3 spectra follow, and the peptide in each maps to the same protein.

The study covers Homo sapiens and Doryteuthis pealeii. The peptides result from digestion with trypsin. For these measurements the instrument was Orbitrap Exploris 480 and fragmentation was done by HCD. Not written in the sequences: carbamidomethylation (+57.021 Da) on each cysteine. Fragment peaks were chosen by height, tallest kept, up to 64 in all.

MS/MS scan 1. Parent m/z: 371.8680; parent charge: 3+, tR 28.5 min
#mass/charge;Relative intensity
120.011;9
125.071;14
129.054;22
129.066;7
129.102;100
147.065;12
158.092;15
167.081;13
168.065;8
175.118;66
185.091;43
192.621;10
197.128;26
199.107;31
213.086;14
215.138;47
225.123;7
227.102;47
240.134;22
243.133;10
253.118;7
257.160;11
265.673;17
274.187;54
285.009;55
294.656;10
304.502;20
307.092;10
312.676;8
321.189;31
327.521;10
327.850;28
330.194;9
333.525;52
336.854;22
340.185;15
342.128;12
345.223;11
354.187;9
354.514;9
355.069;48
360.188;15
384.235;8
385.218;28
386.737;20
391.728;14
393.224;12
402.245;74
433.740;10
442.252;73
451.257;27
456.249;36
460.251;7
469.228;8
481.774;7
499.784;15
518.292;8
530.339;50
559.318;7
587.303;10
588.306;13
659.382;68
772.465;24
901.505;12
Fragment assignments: 175.118: y1; 274.187: y2; 402.245: y3; 530.339: y4; 265.673: y4(2+); 659.382: y5; 330.194: y5(2+); 772.465: y6; 386.737: y6(2+); 901.505: y7; 451.257: y7(2+); 499.784: y8(2+); 333.525: y8(3+); 213.086: b2; 342.128: b3; 158.092: y1-NH3; 257.160: y2-NH3; 384.235: y3-H2O; 385.218: y3-NH3; 321.189: y5-H2O(2+); 442.252: y7-H2O(2+); 185.091: a2; 199.107: int(PE-CO); 215.138: int(EI-CO); 225.123: int(EI-H2O); 227.102: int(PE); 243.133: int(EI); 340.185: int(PEI); 469.228: int(PEIE)
Best hit: DPEIEKQVR (firm, 99%)

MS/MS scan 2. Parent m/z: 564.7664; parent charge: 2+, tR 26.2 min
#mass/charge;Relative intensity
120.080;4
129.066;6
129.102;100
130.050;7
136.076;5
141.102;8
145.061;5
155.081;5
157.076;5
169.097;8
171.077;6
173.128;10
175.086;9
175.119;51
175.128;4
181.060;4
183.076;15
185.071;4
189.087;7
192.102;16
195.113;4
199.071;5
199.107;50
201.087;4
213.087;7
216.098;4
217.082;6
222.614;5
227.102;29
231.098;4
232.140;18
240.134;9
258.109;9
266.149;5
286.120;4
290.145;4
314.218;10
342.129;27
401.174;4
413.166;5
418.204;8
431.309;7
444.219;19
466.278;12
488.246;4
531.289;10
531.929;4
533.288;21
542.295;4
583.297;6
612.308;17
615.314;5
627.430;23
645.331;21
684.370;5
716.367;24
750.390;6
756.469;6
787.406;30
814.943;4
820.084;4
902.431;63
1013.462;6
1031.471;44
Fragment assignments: 175.119: y1; 290.145: y2; 418.204: y3; 531.289: y4; 645.331: y5; 716.367: y6; 787.406: y7; 902.431: y8; 1031.471: y9; 227.102: b2; 342.129: b3; 413.166: b4; 401.174: y3-NH3; 1013.462: y9-H2O; 199.107: a2; 258.109: int(DAA)
Best hit: PEDAANIQDR (firm, 99%)

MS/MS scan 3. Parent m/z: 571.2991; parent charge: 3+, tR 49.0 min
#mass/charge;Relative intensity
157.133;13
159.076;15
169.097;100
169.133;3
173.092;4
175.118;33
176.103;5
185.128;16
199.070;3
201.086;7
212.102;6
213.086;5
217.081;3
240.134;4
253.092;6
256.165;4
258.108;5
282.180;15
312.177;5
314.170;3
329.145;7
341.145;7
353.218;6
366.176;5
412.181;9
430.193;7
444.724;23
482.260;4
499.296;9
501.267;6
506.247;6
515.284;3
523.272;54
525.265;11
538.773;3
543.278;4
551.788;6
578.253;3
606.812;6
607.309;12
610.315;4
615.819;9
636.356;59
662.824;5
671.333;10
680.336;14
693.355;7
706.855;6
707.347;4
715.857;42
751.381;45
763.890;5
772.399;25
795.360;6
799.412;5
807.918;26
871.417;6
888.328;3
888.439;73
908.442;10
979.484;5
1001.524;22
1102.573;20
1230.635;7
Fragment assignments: 175.118: y1; 312.177: y2; 523.272: y4; 636.356: y5; 751.381: y6; 888.439: y7; 444.724: y7(2+); 1001.524: y8; 501.267: y8(2+); 1102.573: y9; 551.788: y9(2+); 1230.635: y10; 615.819: y10(2+); 680.336: y11(2+); 715.857: y12(2+); 772.399: y13(2+); 807.918: y14(2+); 169.097: b2; 282.180: b3; 353.218: b4; 482.260: b5; 610.315: b6; 538.773: b10(2+); 506.247: y4-NH3; 871.417: y7-NH3; 543.278: y9-NH3(2+); 606.812: y10-H2O(2+); 607.309: y10-NH3(2+); 671.333: y11-H2O(2+); 706.855: y12-H2O(2+); 707.347: y12-NH3(2+); 763.890: y13-NH3(2+); 799.412: y14-NH3(2+); 693.355: b7-H2O; 157.133: int(AI-CO); 173.092: int(AE-CO); 185.128: int(AI); 201.086: int(AE); 212.102: int(PN); 253.092: int(HD); 256.165: int(AIA); 258.108: int(EQ); 314.170: int(IAE); 329.145: int(AEQ); 366.176: int(IHD); 430.193: int(AEQT)
Best hit: PAIAEQTIHDLPNHR (firm, 99%)

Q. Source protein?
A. Amyloid-beta precursor-like protein (Q06BR2, Doryteuthis pealeii).

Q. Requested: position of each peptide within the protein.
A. PEDAANIQDR (374-383), DPEIEKQVR (405-413), PAIAEQTIHDLPNHR (497-511).

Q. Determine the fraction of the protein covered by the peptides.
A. 34 of its 612 residues (6%).